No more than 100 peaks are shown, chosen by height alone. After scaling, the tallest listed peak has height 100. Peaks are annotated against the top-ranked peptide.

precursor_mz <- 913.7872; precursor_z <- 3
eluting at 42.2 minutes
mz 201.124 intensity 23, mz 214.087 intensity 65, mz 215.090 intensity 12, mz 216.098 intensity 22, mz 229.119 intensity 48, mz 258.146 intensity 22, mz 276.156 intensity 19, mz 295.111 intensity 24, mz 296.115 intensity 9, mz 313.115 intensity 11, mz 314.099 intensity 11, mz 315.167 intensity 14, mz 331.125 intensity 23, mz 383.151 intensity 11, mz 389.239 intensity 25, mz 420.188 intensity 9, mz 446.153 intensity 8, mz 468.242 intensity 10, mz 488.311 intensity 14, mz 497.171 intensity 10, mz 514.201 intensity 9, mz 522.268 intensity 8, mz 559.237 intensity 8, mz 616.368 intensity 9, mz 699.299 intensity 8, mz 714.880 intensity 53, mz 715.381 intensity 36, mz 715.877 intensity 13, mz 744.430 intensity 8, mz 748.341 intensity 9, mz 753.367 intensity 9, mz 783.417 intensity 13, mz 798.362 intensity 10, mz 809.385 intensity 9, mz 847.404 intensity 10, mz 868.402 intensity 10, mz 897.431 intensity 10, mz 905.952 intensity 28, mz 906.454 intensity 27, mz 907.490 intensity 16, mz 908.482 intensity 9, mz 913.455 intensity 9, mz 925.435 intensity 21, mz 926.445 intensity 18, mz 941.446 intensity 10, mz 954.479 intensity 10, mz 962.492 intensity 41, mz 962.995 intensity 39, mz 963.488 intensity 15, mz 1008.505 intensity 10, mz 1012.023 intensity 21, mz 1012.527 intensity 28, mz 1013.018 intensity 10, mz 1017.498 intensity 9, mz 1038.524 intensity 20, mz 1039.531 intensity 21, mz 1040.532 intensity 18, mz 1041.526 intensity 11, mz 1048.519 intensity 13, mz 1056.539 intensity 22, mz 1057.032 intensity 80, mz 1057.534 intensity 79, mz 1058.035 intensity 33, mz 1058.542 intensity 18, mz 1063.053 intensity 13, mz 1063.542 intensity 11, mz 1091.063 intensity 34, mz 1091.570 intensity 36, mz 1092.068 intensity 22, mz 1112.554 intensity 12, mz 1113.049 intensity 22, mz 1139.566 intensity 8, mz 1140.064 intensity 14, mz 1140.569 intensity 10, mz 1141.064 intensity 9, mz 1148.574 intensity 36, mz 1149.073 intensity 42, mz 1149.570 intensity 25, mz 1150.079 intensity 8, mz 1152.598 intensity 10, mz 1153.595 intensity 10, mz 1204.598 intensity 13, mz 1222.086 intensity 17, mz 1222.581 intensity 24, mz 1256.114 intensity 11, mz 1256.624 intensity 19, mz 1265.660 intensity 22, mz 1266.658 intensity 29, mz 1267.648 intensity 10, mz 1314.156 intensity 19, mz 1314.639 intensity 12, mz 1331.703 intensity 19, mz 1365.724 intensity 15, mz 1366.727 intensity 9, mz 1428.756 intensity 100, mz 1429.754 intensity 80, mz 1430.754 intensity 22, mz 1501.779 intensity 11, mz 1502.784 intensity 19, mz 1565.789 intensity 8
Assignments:
276.156 y2 +EK
389.239 y3 +I
488.311 y4 +V
616.368 y5 +Q
744.430 y6 +Q
907.490 y7 +Y
1331.703 y11
1428.756 y12 +P
714.880 y12^2
1565.789 y13 +H
783.417 y13^2
905.952 y15^2 +MN
962.492 y16^2 +I
1012.023 y17^2 +V
1091.063 y19^2 +GT
1148.574 y20^2 +D
1256.114 y22^2 +SQ
229.119 b2 +ID
559.237 b5 +SQD
753.367 b14^2
258.146 y2-H2O
897.431 y15-NH3^2
1139.566 y20-H2O^2
1140.064 y20-NH3^2
699.299 b7-H2O
798.362 b8-H2O
201.124 a2
216.098 internal SQ
313.115 internal DSQ-H2O
331.125 internal DSQ
383.151 internal MNH
420.188 internal YQQ
446.153 internal DSQD
522.268 internal PPNNV
715.381 y12^2 13C
715.877 y12^2 13C2
906.454 y15^2 13C
962.995 y16^2 13C
963.488 y16^2 13C2
1012.527 y17^2 13C
1091.570 y19^2 13C
1092.068 y19^2 13C2
1140.569 y20-NH3^2 13C
1141.064 y20-NH3^2 13C2
1149.073 y20^2 13C
1149.570 y20^2 13C2
1150.079 y20^2 13C3
1256.624 y22^2 13C
1429.754 y12 13C
1430.754 y12 13C2
Peptide: IDSQDGTVIMNHPPNNVYQQVIEK, probability 0.99
Mods: none
Molecular formula: C118H187N33O40S
Theoretical neutral mass: 2738.3334 Da
Error: +2.3 ppm
Cleavages seen: 16 of 23
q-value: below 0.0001
Organism: Gibberella zeae
Observed mass: 2738.340 Da
Stretches of unproven order: I1-D2, S3-Q4, G6-T7, M10-N11, N15-V17, E23-K24

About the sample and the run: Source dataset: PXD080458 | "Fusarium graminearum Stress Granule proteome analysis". Sample origin: Fusarium graminearum. The sample: extract: stress granule-enriched fraction. Proteins were proteolysed with trypsin. The experiment used Q Exactive as its mass spectrometer.